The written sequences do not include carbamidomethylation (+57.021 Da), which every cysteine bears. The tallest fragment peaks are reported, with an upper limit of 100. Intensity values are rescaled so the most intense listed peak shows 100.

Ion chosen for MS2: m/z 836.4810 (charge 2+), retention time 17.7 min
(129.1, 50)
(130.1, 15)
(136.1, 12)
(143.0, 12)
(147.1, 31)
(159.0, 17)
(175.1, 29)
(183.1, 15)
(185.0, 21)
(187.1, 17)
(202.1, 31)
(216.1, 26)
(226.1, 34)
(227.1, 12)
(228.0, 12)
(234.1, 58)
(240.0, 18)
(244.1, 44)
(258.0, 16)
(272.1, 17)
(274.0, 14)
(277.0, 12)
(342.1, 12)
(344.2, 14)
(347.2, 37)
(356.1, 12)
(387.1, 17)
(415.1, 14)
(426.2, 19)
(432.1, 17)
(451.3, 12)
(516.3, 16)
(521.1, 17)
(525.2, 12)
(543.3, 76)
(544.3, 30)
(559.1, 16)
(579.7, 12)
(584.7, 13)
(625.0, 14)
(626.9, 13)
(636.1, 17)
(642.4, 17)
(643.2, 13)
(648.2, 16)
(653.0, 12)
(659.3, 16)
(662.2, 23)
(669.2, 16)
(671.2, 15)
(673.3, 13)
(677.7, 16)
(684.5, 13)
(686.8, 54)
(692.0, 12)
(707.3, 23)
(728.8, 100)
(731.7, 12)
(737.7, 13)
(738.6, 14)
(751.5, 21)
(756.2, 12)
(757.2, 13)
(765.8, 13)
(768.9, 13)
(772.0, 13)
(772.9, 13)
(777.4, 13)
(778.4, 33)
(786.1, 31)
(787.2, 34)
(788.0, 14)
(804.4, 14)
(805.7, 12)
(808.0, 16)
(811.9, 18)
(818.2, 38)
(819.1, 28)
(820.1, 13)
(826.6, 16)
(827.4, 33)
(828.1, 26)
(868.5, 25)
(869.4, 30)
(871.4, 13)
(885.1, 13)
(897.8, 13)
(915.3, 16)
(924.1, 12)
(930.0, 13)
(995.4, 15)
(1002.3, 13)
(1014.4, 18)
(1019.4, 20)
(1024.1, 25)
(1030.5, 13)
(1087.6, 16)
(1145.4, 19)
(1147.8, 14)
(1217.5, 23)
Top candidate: SQPIVQHVQLVAQPK
Estimated probability: 90%
Bond coverage: 6 of 14 | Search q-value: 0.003 | Neutral mass: 1670.947 Da | Order not shown by the fragments: S1-Q2, P3-I4, H7-Q13
Ion assignments: y_1-H2O 129.1; y_1 147.1; b_2 216.1; y_2-H2O 226.1; y_2 244.1; b_4 426.2; b_5 525.2; y_13++ 728.8; prec-H2O++ 827.4; b_8-H2O 871.4; y_9 1019.4; y_10 1147.8

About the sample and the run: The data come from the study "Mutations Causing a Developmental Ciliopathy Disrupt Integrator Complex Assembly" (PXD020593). Organisms in this study: Drosophila melanogaster and Homo sapiens. Conditions of this sample: strain: S2. Enzymatic digestion was performed using trypsin. Note that the instrument was Orbitrap Fusion. MS2 resolution: low (0.5 m/z tolerance).